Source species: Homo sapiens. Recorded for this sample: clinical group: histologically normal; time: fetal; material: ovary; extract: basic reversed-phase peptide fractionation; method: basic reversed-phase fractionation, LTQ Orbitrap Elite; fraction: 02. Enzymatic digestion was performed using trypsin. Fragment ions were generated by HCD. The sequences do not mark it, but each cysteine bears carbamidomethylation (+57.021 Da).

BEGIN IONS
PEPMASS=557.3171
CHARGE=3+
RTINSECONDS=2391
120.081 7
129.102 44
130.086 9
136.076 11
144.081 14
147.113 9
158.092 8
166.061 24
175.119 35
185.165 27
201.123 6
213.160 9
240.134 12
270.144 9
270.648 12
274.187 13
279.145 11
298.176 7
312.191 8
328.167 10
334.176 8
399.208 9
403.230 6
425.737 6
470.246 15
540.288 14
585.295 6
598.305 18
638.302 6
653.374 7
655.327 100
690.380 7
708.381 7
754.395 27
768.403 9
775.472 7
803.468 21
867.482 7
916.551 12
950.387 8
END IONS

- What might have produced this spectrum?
  LVEKYGLLVGGAASHR
Certainty: firm, 99%

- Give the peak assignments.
  y1	175.119
y3	399.208
y4	470.246
y6	598.305
y7	655.327
y7++	328.167
y8	754.395
y9	867.482
b2	213.160
b6	690.380
b7	803.468
b8	916.551
y1-NH3	158.092
y7-NH3	638.302
a2	185.165
a7	775.472
int(YGL)	334.176
immonium Y	136.076

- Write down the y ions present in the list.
  y1, y3, y4, y6, y7, y8 and y9.

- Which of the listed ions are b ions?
  b2, b6, b7 and b8.